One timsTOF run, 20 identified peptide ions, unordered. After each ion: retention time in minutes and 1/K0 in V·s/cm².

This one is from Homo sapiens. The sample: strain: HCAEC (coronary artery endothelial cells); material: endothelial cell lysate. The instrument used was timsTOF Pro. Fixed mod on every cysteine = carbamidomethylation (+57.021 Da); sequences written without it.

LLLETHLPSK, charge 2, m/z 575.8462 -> 1/K0 0.980, RT 19.7 min
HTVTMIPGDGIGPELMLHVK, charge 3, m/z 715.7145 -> 1/K0 1.001, RT 31.9 min
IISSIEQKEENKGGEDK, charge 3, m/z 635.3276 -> 1/K0 0.916, RT 9.2 min
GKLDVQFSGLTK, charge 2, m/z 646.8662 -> 1/K0 0.983, RT 20.8 min
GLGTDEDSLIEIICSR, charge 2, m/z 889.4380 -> 1/K0 1.119, RT 38.0 min
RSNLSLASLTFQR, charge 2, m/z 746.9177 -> 1/K0 1.076, RT 25.7 min
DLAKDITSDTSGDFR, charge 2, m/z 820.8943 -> 1/K0 1.078, RT 22.5 min
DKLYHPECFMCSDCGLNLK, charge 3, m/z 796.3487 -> 1/K0 0.959, RT 25.7 min
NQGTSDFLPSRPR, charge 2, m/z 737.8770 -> 1/K0 1.046, RT 15.1 min
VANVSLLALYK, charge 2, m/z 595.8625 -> 1/K0 0.973, RT 30.5 min
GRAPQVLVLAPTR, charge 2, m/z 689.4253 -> 1/K0 1.012, RT 19.9 min
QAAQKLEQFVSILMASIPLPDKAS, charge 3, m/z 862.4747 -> 1/K0 1.107, RT 47.2 min
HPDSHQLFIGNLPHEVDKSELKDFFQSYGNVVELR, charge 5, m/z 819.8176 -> 1/K0 1.064, RT 37.7 min
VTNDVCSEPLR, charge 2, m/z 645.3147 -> 1/K0 0.965, RT 12.4 min
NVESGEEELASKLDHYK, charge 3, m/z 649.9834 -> 1/K0 0.925, RT 22.6 min
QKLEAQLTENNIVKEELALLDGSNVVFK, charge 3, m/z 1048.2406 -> 1/K0 1.130, RT 41.3 min
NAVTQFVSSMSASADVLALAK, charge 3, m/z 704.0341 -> 1/K0 1.021, RT 46.3 min
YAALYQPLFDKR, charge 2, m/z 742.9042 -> 1/K0 1.097, RT 25.4 min
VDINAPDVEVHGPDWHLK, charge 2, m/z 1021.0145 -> 1/K0 1.224, RT 25.9 min
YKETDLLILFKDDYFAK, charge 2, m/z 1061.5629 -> 1/K0 1.261, RT 38.0 min